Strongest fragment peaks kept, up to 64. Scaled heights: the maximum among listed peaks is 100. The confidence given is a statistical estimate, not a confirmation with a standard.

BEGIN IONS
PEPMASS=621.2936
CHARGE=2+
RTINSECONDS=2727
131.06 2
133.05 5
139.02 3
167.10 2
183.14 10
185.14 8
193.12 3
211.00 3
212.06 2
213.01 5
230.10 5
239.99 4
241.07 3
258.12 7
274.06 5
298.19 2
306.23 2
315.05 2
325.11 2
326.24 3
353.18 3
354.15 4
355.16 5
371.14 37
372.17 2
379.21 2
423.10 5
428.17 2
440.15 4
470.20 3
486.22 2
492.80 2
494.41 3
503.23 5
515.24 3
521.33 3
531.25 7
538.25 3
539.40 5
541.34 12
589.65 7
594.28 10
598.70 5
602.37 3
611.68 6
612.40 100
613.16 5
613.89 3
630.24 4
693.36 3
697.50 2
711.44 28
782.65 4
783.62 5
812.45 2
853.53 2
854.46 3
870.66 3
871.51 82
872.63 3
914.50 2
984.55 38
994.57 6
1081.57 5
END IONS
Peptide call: C[Carbamidomethyl]PIC[Carbamidomethyl]VPC[Carbamidomethyl]GLR[Label:13C(6)15N(4)] (prob. 99%)
Modifications: carbamidomethylation on C1, carbamidomethylation on C4, carbamidomethylation on C7 and a heavy SILAC label on R10
Monoisotopic mass: 1240.5754 Da
Error: -2.2 ppm
Matched intensity: 52%
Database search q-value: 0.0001
Protein: Exportin-5 (XPO5, Q9HAV4)
Position in protein: 44-53
Protein's organism: Homo sapiens
Measured neutral mass: 1240.573 Da
Residues whose order the peaks leave open: C7-G8
Fragment annotation: a1 = 133.05, y1 = 185.14, a2 = 230.10, b2 = 258.12, y2 = 298.19, b3-H2O = 353.18, b3 = 371.14, b3 13C = 372.17, y8++ = 492.80, a4 = 503.23, y4 = 515.24, b4 = 531.25, y9++ = 541.34, y5-H2O = 594.28, b5 = 630.24, y6 = 711.44, y7-NH3 = 854.46, y7 = 871.51, y7 13C = 872.63, y8 = 984.55, y9 = 1081.57

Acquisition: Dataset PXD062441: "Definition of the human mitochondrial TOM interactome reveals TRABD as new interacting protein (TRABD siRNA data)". Species: Homo sapiens. Conditions of this sample: strain: HEK293 Flp-In T-REx; material: whole cell lysate; medium: SILAC DMEM high glucose with 10% dialyzed FBS; time: 72 h after siRNA transfection; silac mix: TRABD siRNA versus non-targeting siRNA. Digest: trypsin. Instrument: Orbitrap Ascend, HCD. Fragment m/z values are accurate only to about 0.5.